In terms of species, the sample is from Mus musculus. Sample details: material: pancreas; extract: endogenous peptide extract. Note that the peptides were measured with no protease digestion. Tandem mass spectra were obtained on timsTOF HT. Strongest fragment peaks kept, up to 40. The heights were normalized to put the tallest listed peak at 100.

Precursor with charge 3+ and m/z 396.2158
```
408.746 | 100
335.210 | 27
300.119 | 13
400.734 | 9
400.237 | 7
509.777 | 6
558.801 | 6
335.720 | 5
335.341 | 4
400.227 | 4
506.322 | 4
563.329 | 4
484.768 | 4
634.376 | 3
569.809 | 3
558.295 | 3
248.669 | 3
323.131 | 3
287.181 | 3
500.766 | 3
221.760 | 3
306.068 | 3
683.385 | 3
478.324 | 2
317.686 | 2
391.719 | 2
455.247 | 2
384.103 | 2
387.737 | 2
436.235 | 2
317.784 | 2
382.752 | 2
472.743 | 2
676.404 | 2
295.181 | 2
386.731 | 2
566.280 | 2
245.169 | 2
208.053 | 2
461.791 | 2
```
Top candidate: APSDPRLRQF - 90%
Bonds covered: 4 of 9; Species: Mus musculus
Annotation:
300.119 → int PSD
400.237 → y6-NH3++
408.746 → y6++
500.766 → y8-H2O++
509.777 → y8++
558.295 → y9++
563.329 → y4